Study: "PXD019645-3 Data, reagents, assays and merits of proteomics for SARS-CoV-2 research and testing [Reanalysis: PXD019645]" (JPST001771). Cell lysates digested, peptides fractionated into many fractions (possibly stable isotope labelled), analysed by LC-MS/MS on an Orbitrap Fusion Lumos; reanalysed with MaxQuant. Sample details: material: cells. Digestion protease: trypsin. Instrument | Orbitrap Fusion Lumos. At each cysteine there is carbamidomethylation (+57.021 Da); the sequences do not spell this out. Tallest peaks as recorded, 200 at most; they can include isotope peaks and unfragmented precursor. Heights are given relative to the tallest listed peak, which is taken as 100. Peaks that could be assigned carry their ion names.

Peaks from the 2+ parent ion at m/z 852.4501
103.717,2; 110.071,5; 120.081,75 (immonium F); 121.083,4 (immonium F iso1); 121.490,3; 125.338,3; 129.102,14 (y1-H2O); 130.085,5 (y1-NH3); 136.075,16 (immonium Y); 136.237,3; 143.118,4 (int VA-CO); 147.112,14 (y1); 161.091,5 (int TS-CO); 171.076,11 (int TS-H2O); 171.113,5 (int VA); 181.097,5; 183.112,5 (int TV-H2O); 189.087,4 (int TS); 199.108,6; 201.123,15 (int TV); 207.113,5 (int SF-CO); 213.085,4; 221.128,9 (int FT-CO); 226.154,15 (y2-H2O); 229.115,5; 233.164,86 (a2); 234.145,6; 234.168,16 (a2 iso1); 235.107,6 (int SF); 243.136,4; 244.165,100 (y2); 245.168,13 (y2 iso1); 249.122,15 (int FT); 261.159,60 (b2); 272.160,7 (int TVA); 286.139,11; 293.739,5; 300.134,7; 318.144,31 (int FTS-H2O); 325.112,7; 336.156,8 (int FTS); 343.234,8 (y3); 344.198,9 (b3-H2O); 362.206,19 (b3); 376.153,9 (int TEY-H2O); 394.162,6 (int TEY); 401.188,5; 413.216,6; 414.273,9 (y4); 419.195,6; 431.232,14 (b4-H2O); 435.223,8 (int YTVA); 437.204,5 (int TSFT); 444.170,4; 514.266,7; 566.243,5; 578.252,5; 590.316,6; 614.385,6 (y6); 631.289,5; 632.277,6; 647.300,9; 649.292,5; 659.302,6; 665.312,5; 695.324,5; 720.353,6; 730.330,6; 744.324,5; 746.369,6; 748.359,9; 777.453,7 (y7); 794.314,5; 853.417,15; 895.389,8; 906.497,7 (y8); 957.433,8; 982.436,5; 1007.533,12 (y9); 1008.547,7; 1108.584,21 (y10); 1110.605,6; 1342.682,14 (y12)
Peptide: LFTSFTTEYTVAVPK
Confidence: 99%
Mods: none; Elemental formula: C81H122N16O24; Calculated mass: 1702.8818 Da; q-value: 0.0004; Precursor neutral mass: 1702.886 Da